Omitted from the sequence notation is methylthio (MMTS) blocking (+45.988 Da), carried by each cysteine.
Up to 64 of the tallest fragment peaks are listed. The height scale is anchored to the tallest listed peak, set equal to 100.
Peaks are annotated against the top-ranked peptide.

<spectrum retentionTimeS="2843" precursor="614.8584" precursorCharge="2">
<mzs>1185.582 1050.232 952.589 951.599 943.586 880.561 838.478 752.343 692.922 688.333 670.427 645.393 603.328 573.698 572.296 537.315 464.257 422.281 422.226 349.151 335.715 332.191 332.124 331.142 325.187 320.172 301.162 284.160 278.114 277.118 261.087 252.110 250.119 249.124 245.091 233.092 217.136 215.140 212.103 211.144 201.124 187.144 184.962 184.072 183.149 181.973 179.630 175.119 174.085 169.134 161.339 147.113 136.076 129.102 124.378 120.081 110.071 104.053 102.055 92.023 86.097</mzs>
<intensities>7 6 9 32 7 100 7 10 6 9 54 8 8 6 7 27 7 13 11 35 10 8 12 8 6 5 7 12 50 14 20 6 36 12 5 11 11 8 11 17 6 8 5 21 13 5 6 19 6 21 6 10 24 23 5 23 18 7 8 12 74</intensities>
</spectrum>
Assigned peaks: immonium L/I 86.10, immonium Y 136.08, y1 175.12, PL-CO internal 183.15, SI internal 201.12, PL internal 211.14, a2 250.12, b2-NH3 261.09, b2 278.11, PVS internal 284.16, b3-H2O 331.14, b3-NH3 332.12, y6++ 335.72, b3 349.15, y6 670.43, y8 880.56, y9 951.60
Proposed sequence: NYAPLPVSIVR
Estimated probability: 0.90
Mods: none
Precursor mass error: +3.8 ppm
Intensity explained: 55%
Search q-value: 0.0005
Order not shown by the fragments: N1-Y2, P4-L5, P6-V10

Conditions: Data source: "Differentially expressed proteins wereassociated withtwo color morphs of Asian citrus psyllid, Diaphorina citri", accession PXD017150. The origin of the sample is Diaphorina citri. The study compares protein profiles of blue and non-blue (gray and yellow) color morphs of the Asian citrus psyllid, which differ in flight capacity and in how efficiently they transmit the Huanglongbing-associated bacterium. It also asks how infection with that bacterium changes the abundance of immunity-related proteins in each morph. Proteolysis was carried out with trypsin. MS/MS acquired on Q Exactive.